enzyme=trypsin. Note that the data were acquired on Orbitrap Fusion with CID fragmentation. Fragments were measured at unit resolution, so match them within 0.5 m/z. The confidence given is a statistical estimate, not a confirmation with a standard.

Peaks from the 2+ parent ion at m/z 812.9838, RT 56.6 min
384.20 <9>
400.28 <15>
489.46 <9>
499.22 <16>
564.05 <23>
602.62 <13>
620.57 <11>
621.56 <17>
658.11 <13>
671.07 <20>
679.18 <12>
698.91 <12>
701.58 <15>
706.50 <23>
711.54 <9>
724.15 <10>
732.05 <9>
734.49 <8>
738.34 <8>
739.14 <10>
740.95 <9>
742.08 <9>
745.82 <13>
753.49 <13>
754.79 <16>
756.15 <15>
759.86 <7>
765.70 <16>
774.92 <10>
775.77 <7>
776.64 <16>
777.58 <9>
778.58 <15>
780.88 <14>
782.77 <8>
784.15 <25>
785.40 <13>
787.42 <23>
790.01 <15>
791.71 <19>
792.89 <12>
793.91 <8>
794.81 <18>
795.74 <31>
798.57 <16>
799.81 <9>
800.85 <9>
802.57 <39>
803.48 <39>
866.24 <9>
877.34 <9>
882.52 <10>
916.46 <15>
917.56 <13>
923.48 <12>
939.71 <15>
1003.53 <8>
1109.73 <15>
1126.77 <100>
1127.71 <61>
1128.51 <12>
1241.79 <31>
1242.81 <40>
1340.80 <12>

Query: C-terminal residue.
R (arginine).

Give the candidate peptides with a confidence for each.
AAAAVDPLNTVLSVKR
Estimated probability: 99%

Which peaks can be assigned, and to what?
384.20	b5
489.46	y4
499.22	b6
564.05	y10^2+
621.56	y11^2+
671.07	y12^2+
701.58	y6
706.50	y13^2+
802.57	y7
916.46	y8
1109.73	y10-NH3
1126.77	y10
1127.71	y10 M+1
1241.79	y11
1340.80	y12

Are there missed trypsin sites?
1 left uncut: after K15.